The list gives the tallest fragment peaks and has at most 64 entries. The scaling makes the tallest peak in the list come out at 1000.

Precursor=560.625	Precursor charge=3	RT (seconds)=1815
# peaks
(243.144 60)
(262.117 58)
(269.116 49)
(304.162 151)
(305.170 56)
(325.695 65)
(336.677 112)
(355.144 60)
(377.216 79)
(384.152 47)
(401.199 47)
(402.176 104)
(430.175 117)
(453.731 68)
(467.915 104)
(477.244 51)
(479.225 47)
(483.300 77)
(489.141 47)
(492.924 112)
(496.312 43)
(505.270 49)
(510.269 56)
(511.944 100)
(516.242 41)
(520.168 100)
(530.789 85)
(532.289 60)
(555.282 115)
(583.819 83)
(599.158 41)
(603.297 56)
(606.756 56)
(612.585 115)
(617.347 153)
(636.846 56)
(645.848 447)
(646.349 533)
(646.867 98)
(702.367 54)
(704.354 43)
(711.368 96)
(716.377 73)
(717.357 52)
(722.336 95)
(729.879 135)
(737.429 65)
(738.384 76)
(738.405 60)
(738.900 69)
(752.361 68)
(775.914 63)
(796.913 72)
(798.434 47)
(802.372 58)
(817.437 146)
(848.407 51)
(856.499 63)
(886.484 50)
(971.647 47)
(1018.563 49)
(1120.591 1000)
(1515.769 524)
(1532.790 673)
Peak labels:
304.162,y2 +ER
516.242,y4 +PD
336.677,y5++ +R
453.731,y7++ +HP
510.269,y8++ +I
1120.591,y9 +T
617.347,y10++ +I
645.848,y11++ +G
738.384,y13++ +GQ
1532.790,y14 +G
262.117,b3 +FGG
752.361,y6-NH3
636.846,y11-H2O++
729.879,y13-NH3++
1515.769,y14-NH3
430.175,b5-NH3
646.349,y11++ M+1
Assignment: FGGQGITIHPRPDER 0.99
Molecular formula: C73H114N24O22; Monoisotopic mass: 1678.8540 Da; Bonds covered: 11 of 14; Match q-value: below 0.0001; Neutral mass: 1678.853 Da; Residues the ladder does not order: H9-P10, P12-D13, E14-R15

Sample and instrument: Sample: Flavobacterium johnsoniae. Recorded for this sample: medium: CYE medium. Proteins were digested with trypsin. Instrument of acquisition: timsTOF Pro.